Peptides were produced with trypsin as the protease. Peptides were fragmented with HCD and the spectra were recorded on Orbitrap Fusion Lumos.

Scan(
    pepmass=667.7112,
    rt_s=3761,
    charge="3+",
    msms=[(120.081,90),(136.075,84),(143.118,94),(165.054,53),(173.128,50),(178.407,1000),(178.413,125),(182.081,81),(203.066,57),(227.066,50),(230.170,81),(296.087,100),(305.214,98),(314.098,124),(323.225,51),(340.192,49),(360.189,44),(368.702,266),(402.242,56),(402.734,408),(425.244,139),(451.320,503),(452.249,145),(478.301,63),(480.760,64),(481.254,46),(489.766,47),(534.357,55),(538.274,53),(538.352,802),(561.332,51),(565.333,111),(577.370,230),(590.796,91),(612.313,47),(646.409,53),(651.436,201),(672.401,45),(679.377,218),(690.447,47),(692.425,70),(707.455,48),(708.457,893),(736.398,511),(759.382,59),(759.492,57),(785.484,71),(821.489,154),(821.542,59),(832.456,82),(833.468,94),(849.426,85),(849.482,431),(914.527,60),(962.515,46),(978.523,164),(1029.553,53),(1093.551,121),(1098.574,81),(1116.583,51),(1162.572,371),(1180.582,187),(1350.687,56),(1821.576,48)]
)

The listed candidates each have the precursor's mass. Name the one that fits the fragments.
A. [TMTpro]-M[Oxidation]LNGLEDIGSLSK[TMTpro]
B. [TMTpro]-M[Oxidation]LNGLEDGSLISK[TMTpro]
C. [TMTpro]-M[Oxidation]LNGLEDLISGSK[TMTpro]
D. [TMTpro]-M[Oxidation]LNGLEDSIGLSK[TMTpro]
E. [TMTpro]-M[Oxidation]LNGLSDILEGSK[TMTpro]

Which one? D, [TMTpro]-M[Oxidation]LNGLEDSIGLSK[TMTpro]. How many b and y ions does each candidate match? 11 for A, 11 for B, 9 for C, 14 for D and 7 for E.

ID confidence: 99%
Ion assignments:
y4: 708.457
y2: 538.352
b4: 736.398
y1: 451.320
b5: 849.482
b8-H2O: 1162.572
b3: 679.377
y3: 651.436
b8: 1180.582
b6: 978.523
a5: 821.489
b1: 452.249
b7: 1093.551
b2: 565.333
tag ion: 305.214
b5-NH3: 832.456
b5-CH4SO: 785.484
b6-CH4SO: 914.527
y5: 821.542
int(DS): 203.066
b10: 1350.687
b7-CH4SO: 1029.553
b8-CH4SO: 1116.583
y4-H2O: 690.447
b4-CH4SO: 672.401